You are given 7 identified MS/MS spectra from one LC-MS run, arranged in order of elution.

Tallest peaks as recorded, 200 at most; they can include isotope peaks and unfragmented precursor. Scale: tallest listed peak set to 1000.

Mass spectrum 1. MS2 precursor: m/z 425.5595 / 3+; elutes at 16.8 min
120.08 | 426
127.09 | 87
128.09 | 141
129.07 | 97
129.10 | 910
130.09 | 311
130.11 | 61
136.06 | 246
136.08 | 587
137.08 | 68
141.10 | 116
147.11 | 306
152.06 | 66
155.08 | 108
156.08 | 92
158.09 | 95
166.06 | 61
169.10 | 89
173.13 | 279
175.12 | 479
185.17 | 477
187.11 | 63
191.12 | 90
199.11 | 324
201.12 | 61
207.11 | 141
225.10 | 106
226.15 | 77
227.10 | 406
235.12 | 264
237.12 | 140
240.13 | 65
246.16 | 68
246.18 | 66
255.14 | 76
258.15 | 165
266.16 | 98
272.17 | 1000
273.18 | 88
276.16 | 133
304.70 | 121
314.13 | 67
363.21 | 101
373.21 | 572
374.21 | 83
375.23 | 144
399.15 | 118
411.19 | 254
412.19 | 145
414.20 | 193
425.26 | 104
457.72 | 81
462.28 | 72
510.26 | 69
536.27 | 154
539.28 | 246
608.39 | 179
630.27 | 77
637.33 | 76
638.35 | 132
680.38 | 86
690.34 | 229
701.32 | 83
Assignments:
129.10,y1-H2O
130.09,y1-NH3
130.11,y1-H2O M+1
136.08,immonium Y
137.08,immonium Y M+1
147.11,y1
187.11,y3²⁺
226.15,b2
258.15,y2-H2O
276.16,y2
314.13,internal-PTD
373.21,y3
374.21,y3 M+1
411.19,internal-PPTD
412.19,internal-PPTD M+1
510.26,internal-PPTDV
536.27,y4
539.28,b5
638.35,b6
Peptide: KPPTDVTYPEK
Match confidence: 99%
Molecular formula: C58H91N13O19; Monoisotopic mass: 1273.6554 Da; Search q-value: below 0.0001; Protein match: NADH dehydrogenase (Ubiquinone) flavoprotein 3 (Ndufv3, Q91WP8); Measured neutral mass: 1273.657 Da; Residues the ladder does not order: K1-P2, P3-D5

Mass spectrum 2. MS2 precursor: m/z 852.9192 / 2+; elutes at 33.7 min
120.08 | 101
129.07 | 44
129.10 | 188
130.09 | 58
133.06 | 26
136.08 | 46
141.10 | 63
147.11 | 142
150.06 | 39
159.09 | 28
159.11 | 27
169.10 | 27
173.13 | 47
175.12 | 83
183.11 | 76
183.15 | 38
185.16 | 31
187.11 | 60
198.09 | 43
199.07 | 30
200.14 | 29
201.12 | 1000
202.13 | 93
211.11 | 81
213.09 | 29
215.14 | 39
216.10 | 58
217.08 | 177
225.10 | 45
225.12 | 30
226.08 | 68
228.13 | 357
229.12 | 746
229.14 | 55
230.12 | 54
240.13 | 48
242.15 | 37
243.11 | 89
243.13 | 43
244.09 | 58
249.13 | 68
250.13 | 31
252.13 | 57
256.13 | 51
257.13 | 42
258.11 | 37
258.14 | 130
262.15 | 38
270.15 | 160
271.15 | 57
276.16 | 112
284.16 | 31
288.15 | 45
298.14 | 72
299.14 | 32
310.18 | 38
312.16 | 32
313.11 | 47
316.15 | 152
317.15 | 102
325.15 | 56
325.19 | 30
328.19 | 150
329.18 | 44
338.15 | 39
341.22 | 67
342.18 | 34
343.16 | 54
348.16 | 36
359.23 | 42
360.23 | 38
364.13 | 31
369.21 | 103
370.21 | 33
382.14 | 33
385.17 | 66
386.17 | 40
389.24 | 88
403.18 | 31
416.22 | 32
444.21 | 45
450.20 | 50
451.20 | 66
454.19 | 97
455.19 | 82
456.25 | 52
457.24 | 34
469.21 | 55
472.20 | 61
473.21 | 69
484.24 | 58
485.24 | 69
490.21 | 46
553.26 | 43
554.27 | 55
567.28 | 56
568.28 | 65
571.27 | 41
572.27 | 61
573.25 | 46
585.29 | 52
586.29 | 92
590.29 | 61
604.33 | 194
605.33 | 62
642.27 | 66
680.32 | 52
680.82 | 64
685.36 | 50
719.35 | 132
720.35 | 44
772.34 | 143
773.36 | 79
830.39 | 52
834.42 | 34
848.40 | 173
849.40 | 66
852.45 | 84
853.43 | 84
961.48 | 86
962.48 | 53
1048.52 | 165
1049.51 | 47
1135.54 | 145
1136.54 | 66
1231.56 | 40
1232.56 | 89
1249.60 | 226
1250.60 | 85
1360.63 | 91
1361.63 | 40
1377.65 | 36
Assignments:
129.10,y1-H2O
130.09,y1-NH3
147.11,y1
198.09,internal-SQ-H2O
200.14,internal-VQ-CO
201.12,a2
202.13,a2 M+1
211.11,b2-H2O
215.14,internal-LE-CO
216.10,internal-SQ
225.12,internal-LE-H2O
228.13,internal-VQ
229.12,b2
229.14,internal-VQ M+1
230.12,b2 M+1
242.15,internal-QI
243.11,internal-QN
243.13,internal-LE
258.14,y2-H2O
270.15,internal-SSL-H2O
271.15,internal-SSL-H2O M+1
276.16,y2
288.15,internal-SSL
310.18,b3-H2O
328.19,b3
329.18,internal-SQI
341.22,internal-IVQ
342.18,internal-VQN
389.24,y3
444.21,internal-DSQI
456.25,b4
553.26,b5-NH3
568.28,y10²⁺
604.33,y5
605.33,y5 M+1
680.32,y12-H2O²⁺
680.82,y12-NH3²⁺
719.35,y6
720.35,y6 M+1
830.39,y7-H2O
848.40,y7
849.40,y7 M+1
961.48,y8
962.48,y8 M+1
1048.52,y9
1135.54,y10
1136.54,y10 M+1
1231.56,y11-H2O
1232.56,y11-NH3
1249.60,y11
1250.60,y11 M+1
1360.63,y12-NH3
1361.63,y12-NH3 M+1
1377.65,y12
Peptide: DIVQNSSLEDSQIEK
Match confidence: 99%
Molecular formula: C70H117N19O30; Monoisotopic mass: 1703.8214 Da; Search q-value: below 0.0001; Protein match: Cytochrome b-c1 complex subunit 1, mitochondrial (Uqcrc1, Q9CZ13); Measured neutral mass: 1703.824 Da; Residues the ladder does not order: D1-I2, S11-Q12

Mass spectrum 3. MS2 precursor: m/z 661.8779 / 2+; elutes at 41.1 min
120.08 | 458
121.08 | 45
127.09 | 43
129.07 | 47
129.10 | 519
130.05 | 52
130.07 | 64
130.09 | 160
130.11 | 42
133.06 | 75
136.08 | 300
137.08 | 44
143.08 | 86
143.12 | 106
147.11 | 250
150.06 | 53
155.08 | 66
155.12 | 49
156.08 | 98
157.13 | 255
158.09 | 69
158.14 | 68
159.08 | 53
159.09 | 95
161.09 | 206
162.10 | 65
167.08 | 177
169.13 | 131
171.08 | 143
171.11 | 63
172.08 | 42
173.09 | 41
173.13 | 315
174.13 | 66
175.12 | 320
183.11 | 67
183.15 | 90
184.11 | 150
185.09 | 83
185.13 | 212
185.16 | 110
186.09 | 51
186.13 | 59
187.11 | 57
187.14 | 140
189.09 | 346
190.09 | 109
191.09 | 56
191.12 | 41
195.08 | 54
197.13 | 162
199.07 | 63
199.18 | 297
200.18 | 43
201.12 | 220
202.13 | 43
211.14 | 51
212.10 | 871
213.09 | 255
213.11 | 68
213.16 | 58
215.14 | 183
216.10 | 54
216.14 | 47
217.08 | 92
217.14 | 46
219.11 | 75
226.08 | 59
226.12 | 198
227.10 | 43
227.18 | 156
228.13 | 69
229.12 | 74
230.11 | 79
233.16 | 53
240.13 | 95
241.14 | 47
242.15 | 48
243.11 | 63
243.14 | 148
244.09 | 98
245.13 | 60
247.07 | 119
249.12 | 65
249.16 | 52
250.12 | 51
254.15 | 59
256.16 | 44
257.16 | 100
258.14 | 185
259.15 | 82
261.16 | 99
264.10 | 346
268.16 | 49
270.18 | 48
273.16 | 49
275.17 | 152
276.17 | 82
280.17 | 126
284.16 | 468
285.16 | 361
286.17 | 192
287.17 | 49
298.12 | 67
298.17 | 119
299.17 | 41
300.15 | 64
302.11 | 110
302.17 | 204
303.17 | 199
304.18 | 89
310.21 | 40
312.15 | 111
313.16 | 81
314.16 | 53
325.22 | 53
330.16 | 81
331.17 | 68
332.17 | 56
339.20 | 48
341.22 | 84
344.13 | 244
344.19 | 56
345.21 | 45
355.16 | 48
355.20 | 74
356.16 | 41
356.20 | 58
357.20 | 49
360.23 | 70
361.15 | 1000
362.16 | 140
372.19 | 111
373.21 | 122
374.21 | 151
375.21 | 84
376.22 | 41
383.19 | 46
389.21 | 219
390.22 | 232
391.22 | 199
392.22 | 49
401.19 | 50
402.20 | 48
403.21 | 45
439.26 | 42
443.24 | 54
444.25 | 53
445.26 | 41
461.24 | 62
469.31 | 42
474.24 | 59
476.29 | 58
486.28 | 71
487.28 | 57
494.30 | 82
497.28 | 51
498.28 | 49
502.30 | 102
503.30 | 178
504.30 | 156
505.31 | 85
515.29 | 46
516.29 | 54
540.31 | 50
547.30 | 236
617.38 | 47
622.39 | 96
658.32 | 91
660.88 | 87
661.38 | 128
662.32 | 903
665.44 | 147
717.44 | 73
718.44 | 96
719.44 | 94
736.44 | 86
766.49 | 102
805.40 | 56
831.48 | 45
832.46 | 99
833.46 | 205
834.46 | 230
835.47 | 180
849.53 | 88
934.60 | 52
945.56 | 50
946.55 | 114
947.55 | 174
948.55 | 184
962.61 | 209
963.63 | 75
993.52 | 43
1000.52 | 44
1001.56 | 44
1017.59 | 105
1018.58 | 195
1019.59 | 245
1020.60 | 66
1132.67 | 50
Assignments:
150.06,y1
199.18,a2
200.18,a2 M+1
227.18,b2
247.07,y2-NH3
264.10,y2
341.22,b3
344.13,y3-NH3
361.15,y3
362.16,y3 M+1
474.24,y4
658.32,y6
665.44,b6
849.53,b8
962.61,b9
Peptide: ILNKPVPSLPNM
Match confidence: 99%
Molecular formula: C60H103N15O16S; Monoisotopic mass: 1321.7428 Da; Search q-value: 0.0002; Protein match: Peroxisomal bifunctional enzyme (Ehhadh, Q9DBM2); Measured neutral mass: 1321.741 Da; Residues the ladder does not order: K4-V6, P7-S8

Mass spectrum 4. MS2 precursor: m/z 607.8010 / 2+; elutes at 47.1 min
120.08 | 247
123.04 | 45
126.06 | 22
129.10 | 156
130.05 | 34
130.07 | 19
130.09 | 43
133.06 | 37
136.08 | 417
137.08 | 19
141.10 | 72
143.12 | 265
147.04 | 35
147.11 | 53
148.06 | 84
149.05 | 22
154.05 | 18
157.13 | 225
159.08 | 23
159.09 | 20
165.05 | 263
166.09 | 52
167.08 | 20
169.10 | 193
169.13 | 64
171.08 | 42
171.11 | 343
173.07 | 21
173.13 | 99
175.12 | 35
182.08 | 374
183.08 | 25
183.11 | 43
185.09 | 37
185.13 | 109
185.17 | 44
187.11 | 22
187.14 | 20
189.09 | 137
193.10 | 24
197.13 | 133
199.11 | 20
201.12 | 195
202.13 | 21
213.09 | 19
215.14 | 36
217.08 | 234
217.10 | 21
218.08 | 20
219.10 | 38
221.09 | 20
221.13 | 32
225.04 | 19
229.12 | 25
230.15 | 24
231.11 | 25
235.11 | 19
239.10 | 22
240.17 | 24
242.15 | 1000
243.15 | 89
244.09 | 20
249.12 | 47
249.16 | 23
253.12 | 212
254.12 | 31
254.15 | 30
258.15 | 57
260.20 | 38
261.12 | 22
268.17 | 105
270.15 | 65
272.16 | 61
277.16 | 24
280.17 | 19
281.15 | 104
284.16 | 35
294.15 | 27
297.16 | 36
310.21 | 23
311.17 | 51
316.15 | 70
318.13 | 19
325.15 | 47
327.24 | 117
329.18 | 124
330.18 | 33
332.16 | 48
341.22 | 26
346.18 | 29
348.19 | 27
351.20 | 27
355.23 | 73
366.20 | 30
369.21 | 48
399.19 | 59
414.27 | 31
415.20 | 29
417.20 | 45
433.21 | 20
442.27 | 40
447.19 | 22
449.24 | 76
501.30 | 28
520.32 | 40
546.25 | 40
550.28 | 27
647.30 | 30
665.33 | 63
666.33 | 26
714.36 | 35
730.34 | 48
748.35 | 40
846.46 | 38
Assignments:
120.08,immonium F
136.08,immonium Y
137.08,immonium Y M+1
182.08,y1
183.08,y1 M+1
189.09,a2
217.08,b2
218.08,b2 M+1
268.17,internal-PAV
270.15,internal-TPA
281.15,y2
316.15,b3
330.18,internal-VTF-H2O
348.19,internal-VTF
369.21,internal-TPAV
399.19,b4-H2O
417.20,b4
449.24,y4
546.25,b5-H2O
550.28,y5
647.30,b6-H2O
748.35,b7-H2O
Peptide: SEVTFTTPAVY
Match confidence: 99%
Molecular formula: C56H83N11O19; Monoisotopic mass: 1213.5867 Da; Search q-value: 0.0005; Protein match: Long-chain fatty acid transport protein 2 (Slc27a2, O35488); Measured neutral mass: 1213.587 Da; Residues the ladder does not order: S1-E2, F5-T6, P8-A9

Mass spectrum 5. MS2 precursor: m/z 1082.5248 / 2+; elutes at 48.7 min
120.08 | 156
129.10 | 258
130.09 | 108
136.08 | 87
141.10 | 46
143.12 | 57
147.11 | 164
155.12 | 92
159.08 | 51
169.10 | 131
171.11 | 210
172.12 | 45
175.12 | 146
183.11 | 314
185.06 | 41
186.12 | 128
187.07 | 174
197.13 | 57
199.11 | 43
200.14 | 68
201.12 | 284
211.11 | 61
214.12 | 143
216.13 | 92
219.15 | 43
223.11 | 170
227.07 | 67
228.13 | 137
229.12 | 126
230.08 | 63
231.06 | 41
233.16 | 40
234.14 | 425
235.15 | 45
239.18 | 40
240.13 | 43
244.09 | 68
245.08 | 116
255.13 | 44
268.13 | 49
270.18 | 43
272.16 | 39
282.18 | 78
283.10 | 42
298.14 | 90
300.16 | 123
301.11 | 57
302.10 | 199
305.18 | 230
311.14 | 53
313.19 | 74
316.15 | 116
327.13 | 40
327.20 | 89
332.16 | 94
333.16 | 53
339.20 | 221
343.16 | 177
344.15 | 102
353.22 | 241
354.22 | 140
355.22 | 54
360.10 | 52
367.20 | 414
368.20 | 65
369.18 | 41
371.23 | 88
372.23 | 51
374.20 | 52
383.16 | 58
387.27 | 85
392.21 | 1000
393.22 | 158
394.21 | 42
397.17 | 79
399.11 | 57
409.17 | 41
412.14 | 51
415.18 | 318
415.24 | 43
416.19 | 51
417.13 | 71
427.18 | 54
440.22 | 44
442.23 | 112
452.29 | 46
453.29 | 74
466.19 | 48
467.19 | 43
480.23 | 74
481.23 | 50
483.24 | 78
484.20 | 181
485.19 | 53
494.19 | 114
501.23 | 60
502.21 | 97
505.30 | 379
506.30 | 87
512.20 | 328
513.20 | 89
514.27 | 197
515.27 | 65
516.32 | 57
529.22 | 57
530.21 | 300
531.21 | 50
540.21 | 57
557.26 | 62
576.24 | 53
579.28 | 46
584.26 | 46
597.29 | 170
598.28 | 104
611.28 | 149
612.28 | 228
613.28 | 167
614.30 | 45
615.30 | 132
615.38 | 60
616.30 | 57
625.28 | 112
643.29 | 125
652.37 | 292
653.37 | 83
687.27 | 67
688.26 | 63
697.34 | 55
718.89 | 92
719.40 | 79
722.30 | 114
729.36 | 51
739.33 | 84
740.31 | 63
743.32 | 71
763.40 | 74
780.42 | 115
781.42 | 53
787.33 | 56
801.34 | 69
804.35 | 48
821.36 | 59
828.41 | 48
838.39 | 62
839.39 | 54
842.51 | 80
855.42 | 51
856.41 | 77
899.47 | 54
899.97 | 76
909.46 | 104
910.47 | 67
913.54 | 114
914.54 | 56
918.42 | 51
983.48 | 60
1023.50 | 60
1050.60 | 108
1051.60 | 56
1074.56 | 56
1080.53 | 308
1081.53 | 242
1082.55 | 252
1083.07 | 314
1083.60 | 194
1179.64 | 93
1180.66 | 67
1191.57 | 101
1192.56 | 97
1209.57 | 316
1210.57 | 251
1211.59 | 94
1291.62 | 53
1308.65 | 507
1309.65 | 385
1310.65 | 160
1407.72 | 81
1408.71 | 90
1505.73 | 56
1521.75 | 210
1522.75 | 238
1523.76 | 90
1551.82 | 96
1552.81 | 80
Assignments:
120.08,immonium F
129.10,y1-H2O
130.09,y1-NH3
143.12,a2
147.11,y1
159.08,internal-SA
171.11,b2
172.12,b2 M+1
183.11,internal-IS-H2O
186.12,internal-NV-CO
187.07,internal-GE
200.14,internal-IN-CO
201.12,internal-IS
214.12,internal-NV
216.13,y2-H2O
227.07,internal-ED-H2O
228.13,internal-IN
229.12,internal-N(deam)I
231.06,internal-DN(deam)
234.14,y2
235.15,y2 M+1
244.09,internal-NE
245.08,internal-ED
272.16,a3
283.10,internal-EGN-H2O
300.16,b3
301.11,internal-EGN
302.10,internal-GED
305.18,y3
313.19,internal-NVV
327.20,internal-INV
343.16,internal-N(deam)IN
344.15,internal-DN(deam)I
360.10,internal-EDN(deam)
374.20,y4-H2O
392.21,y4
393.22,y4 M+1
397.17,b4-H2O
415.18,b4
416.19,b4 M+1
417.13,internal-GEDN(deam)
442.23,internal-N(deam)INV
502.21,a5
505.30,y5
506.30,y5 M+1
512.20,b5-H2O
513.20,b5-H2O M+1
530.21,b5
531.21,b5 M+1
615.30,a6
616.30,a6 M+1
625.28,b6-H2O
643.29,b6
652.37,y6
653.37,y6 M+1
739.33,b7-H2O
740.31,b7-NH3
763.40,y7-NH3
780.42,y7
781.42,y7 M+1
828.41,a8
838.39,b8-H2O
839.39,b8-NH3
856.41,b8
909.46,y8
910.47,y8 M+1
1023.50,y9
1080.53,y10
1081.53,y10 M+1
1191.57,y11-H2O
1209.57,y11
1210.57,y11 M+1
1291.62,y12-NH3
1308.65,y12
1309.65,y12 M+1
1310.65,y12 M+2
1407.72,y13
1521.75,y14
1522.75,y14 M+1
1523.76,y14 M+2
Peptide: LGEDN(deam)INVVEGNEQFISASK
Match confidence: 99%
Molecular formula: C92H146N24O36; Monoisotopic mass: 2163.0332 Da; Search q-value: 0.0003; Protein match: Serine protease 1 (PRSS1, P00760); Measured neutral mass: 2163.035 Da; Residues the ladder does not order: L1-G2

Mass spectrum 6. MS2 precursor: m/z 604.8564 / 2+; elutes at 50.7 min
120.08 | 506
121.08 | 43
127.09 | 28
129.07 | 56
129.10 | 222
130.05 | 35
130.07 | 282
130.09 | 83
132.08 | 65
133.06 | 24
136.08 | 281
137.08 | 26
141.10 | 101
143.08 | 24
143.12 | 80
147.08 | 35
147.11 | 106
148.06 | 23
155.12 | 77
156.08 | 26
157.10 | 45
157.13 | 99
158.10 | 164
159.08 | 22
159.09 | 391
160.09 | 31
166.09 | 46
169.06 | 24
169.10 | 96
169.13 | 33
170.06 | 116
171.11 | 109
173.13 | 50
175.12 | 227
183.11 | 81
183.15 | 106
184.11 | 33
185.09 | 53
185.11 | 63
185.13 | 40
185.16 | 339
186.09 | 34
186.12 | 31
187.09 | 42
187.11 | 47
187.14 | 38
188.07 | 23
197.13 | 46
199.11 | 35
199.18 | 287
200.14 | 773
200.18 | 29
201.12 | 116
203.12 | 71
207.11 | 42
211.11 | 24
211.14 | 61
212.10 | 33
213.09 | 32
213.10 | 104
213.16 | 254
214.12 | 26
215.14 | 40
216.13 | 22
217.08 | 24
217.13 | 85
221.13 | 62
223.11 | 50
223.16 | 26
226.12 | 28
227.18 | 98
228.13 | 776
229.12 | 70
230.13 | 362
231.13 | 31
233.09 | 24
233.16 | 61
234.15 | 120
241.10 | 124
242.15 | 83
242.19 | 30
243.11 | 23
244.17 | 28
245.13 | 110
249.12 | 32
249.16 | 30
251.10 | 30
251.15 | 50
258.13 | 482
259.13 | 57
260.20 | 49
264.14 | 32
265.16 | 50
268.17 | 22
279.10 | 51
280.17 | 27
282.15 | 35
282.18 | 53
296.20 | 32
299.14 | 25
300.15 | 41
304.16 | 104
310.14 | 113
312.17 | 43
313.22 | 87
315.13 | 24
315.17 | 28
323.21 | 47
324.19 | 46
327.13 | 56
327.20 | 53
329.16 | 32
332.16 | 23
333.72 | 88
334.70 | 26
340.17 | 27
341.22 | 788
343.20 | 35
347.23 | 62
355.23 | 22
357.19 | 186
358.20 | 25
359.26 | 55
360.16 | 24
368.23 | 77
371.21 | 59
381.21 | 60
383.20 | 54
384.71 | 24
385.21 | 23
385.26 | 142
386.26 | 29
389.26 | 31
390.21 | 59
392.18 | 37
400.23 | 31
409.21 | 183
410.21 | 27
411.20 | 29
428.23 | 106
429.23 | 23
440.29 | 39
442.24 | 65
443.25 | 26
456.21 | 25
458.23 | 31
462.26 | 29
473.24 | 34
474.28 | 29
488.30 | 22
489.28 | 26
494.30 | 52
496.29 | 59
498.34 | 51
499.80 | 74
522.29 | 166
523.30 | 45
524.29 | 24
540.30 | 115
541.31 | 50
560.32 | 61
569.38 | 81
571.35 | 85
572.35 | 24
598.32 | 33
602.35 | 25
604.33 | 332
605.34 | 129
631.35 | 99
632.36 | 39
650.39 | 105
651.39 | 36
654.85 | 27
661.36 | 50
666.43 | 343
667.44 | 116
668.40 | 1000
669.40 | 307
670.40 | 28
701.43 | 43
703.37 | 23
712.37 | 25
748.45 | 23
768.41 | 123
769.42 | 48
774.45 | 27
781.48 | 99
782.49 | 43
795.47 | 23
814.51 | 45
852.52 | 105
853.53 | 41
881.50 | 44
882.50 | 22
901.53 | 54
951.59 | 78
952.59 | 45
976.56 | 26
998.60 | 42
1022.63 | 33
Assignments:
129.10,y1-H2O
130.09,y1-NH3
147.11,y1
159.09,immonium W
160.09,immonium W M+1
230.13,a2
231.13,a2 M+1
242.15,internal-AVA
242.19,y2-H2O
258.13,b2
259.13,b2 M+1
260.20,y2
282.18,internal-AIP
310.14,internal-PPD
334.70,y6²⁺
355.23,internal-AVAI
357.19,b3
359.26,y3
400.23,a4
409.21,internal-PPDV
410.21,internal-PPDV M+1
428.23,b4
429.23,b4 M+1
522.29,internal-PPDVL
523.30,internal-PPDVL M+1
571.35,y5
572.35,y5 M+1
650.39,y6-H2O
651.39,y6-H2O M+1
668.40,y6
669.40,y6 M+1
670.40,y6 M+2
781.48,y7
782.49,y7 M+1
852.52,y8
853.53,y8 M+1
951.59,y9
952.59,y9 M+1
1022.63,y10
Peptide: WAVAIPPDVLK
Match confidence: 99%
Molecular formula: C59H93N13O14; Monoisotopic mass: 1207.6965 Da; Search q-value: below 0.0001; Protein match: Mitochondrial carnitine/acylcarnitine carrier protein (Slc25a20, Q9Z2Z6); Measured neutral mass: 1207.698 Da; Residues the ladder does not order: P7-D8

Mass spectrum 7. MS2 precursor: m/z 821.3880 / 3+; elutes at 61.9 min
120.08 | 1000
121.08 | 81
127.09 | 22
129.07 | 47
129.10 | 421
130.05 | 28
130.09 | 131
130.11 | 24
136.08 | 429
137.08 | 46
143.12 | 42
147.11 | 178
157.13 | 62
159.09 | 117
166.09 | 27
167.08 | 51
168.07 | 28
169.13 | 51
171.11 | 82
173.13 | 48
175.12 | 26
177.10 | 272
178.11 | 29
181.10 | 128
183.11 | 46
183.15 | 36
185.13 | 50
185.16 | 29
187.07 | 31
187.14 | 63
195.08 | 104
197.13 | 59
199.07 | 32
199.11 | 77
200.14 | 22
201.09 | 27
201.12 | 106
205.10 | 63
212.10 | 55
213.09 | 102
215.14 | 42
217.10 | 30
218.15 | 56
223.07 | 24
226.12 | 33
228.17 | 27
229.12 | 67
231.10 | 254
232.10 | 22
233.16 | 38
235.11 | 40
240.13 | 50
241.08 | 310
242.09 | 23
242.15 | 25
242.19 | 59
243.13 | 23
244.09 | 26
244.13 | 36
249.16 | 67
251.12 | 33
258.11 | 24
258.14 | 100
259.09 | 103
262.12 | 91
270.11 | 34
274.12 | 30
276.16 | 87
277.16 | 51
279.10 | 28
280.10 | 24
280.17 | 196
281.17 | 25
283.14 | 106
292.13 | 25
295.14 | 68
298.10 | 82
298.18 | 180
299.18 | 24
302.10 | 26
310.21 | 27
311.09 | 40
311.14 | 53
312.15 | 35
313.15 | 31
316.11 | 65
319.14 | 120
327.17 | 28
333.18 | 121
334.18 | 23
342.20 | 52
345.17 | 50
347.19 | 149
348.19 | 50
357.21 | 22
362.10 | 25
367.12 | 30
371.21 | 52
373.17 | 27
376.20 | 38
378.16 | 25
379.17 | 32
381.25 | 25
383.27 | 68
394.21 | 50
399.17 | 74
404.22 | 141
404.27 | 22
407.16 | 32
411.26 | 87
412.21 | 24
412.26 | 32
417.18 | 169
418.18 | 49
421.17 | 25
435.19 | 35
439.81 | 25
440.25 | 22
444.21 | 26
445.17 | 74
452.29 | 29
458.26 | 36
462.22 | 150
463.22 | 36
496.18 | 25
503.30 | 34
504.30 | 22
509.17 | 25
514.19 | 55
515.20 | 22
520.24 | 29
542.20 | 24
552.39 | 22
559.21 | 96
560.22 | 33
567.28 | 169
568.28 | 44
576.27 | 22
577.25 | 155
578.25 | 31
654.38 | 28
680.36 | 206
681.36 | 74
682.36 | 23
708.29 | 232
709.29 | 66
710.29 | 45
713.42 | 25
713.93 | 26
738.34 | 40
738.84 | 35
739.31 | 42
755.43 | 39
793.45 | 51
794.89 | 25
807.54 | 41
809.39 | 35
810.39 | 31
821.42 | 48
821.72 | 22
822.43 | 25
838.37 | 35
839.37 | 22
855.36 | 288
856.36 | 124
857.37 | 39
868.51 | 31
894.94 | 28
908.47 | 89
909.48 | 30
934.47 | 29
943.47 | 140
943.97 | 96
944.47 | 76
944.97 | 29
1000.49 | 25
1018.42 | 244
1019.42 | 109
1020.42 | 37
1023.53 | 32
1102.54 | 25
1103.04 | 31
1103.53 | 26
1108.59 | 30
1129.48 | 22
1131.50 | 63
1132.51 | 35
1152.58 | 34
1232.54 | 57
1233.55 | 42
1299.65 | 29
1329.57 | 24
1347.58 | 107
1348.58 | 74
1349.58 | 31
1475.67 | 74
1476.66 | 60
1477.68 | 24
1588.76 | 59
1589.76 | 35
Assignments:
120.08,immonium F
121.08,immonium F M+1
129.10,y1-H2O
130.09,y1-NH3
130.11,y1-H2O M+1
136.08,immonium Y
137.08,immonium Y M+1
147.11,y1
171.11,internal-PT-CO
173.13,internal-TV-CO
177.10,internal-GF-CO
178.11,internal-GF-CO M+1
181.10,internal-PT-H2O
183.11,internal-TV-H2O
187.07,internal-EG
187.14,internal-TL-CO
197.13,internal-TL-H2O
199.11,internal-PT
201.09,internal-AE
201.12,internal-TV
205.10,internal-GF
212.10,internal-NP
215.14,internal-TL
231.10,a2
232.10,a2 M+1
241.08,b2-H2O
242.09,b2-H2O M+1
242.19,internal-IK
244.13,internal-KD
249.16,internal-LY-CO
258.14,y2-H2O
259.09,b2
262.12,internal-FN
276.16,y2
277.16,internal-LY
280.17,internal-PTV-H2O
281.17,internal-PTV-H2O M+1
283.14,internal-YF-CO
295.14,internal-NPT-H2O
298.10,b3-H2O
298.18,internal-PTV
299.18,internal-PTV M+1
302.10,internal-DDA
311.14,internal-YF
313.15,internal-NPT
316.11,b3
319.14,internal-GFN
347.19,y3
348.19,y3 M+1
357.21,internal-IKD
362.10,internal-MDD
411.26,internal-PTVI
412.26,internal-PTVI M+1
444.21,y4-H2O
445.17,b4-H2O
458.26,internal-IKDT
462.22,y4
463.22,y4 M+1
509.17,internal-FMDD
559.21,b5-H2O
560.22,b5-H2O M+1
577.25,y5
578.25,y5 M+1
654.38,internal-PTVIKD
708.29,y6
709.29,y6 M+1
710.29,y6 M+2
738.34,y12²⁺
738.84,y12²⁺ M+1
855.36,y7
856.36,y7 M+1
857.37,y7 M+2
894.94,y15²⁺
1000.49,y17²⁺
1018.42,y8
1019.42,y8 M+1
1020.42,y8 M+2
1102.54,y19²⁺
1103.04,y19²⁺ M+1
1103.53,y19²⁺ M+2
1131.50,y9
1132.51,y9 M+1
1232.54,y10
1233.55,y10 M+1
1329.57,y11-H2O
1347.58,y11
1348.58,y11 M+1
1475.67,y12
1588.76,y13
1589.76,y13 M+1
Peptide: EEGFNPTVIKDTLYFMDDAEK
Match confidence: 99%
Molecular formula: C110H164N24O38S; Monoisotopic mass: 2461.1359 Da; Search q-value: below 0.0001; Protein match: Long-chain fatty acid transport protein 2 (Slc27a2, O35488); Measured neutral mass: 2461.142 Da; Residues the ladder does not order: N5-P6, T7-V8

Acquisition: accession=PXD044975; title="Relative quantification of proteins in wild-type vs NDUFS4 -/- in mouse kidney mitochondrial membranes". Species sampled: Mus musculus. Recorded for this sample: material: kidney mitochondrial membranes; genotype: wild type; health: healthy; time: age 4-5 weeks. Protein digestion was performed with trypsin. Instrument used: Q Exactive HF. Fragmentation used: HCD.